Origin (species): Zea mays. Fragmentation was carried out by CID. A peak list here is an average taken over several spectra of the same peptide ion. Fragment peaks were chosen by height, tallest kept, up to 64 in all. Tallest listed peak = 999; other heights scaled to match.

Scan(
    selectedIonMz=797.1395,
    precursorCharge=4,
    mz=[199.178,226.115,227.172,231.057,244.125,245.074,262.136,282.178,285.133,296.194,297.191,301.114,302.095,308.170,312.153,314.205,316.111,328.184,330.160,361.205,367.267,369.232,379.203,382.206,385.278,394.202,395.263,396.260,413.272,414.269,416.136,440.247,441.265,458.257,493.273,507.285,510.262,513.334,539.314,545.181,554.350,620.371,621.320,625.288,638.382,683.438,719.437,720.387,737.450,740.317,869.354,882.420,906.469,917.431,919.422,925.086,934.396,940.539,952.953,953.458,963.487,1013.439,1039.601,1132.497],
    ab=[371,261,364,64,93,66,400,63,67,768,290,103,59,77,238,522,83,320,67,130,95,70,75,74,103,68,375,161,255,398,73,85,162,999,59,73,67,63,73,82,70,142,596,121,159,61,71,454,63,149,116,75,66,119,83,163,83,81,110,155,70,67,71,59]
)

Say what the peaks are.
199.178  a2
226.115  internal PAG
227.172  b2
231.057  internal DD
244.125  y2-H2O
245.074  internal DE
262.136  y2
285.133  internal HF
296.194  b3-H2O
301.114  internal GGAD
302.095  internal ADD
308.170  internal AVH
312.153  internal PVD
314.205  b3
316.111  internal DEA
361.205  y3
379.203  internal AAVH
382.206  internal PAGVG
385.278  a4
395.263  b4-H2O
396.260  b4-H2O iso1
413.272  b4
440.247  y4-H2O
458.257  y4
620.371  b7-H2O
621.320  y5
638.382  b7
719.437  b8-H2O
720.387  y6
737.450  b8
906.469  y7
917.431  y16^2+
925.086  y27^3+
952.953  y17^2+
953.458  y17^2+ iso1
963.487  y8
1132.497  y20^2+

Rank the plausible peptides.
LLSVPAGVGGADDEAAAVHFAC(+57.02)NGWVYPVDK
Probability correct: 99%
Alternative assignments: none in contention

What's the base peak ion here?
The ion at m/z 458.257 is y4, corresponding to the last 4 residues (PVDK), charge 1+.

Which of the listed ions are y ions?
y2, y3, y4, y5, y6, y7, y8, y16, y17, y20 and y27.

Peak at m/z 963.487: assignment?
mz=963.487; ion=y8; description=the last 8 residues (GWVYPVDK), charge 1+